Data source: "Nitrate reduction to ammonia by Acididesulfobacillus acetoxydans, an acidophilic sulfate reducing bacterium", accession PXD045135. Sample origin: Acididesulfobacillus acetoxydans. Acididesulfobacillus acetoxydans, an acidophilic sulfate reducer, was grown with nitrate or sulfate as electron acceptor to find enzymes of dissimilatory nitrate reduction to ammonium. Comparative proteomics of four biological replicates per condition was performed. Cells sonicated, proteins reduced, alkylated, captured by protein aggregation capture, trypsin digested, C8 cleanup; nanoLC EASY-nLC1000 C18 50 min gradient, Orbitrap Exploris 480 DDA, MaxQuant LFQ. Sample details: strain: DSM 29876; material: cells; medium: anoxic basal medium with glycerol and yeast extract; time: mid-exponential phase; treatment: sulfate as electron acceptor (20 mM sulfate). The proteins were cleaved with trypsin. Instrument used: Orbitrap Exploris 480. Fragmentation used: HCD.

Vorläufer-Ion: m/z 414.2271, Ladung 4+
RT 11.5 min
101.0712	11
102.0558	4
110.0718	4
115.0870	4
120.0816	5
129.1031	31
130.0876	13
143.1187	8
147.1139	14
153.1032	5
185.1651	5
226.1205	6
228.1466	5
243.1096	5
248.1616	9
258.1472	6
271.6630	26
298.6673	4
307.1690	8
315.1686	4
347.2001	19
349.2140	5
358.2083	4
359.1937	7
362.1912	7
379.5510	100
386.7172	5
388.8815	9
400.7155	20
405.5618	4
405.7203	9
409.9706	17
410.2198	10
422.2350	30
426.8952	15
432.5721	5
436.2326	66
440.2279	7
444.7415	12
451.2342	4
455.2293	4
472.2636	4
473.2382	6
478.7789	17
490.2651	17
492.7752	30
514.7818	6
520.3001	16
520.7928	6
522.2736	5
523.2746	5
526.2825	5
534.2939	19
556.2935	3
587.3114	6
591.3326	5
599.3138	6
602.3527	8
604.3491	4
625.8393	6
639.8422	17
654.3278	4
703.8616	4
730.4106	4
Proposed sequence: RAPDRGFALT(-h2o)PNQTK
How sure: 90%
Modifications: dehydration on T10; Molecular formula: C72H116N24O21; Calculated mass: 1652.8747 Da; Precursor error: +2.8 ppm; Bond coverage: 11 of 14; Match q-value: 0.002; From protein: Urocanate hydratase (hutU, A0A8S0W209); Residues: 34-48; Protein's organism: Acididesulfobacillus acetoxydans
Peak assignments:
147.1139 y1 +K
248.1616 y2 +T
490.2651 y4 +NQ
405.5618 y11+++
228.1466 b2 +RA
440.2279 b4 +PD
298.6673 b5++ +R
400.7155 b7++ +GF
436.2326 b8++ +A
492.7752 b9++ +L
534.2939 b10++ +T(-h2o)
388.8815 b11+++ +P
639.8422 b12++ +N
426.8952 b12+++
129.1031 y1-H2O
130.0876 y1-NH3
358.2083 y3-H2O
359.1937 y3-NH3
473.2382 y4-NH3
409.9706 precursor-NH3++++
243.1096 internal NQ
101.0712 imm Q
120.0816 imm F
410.2198 precursor-NH3++++ 13C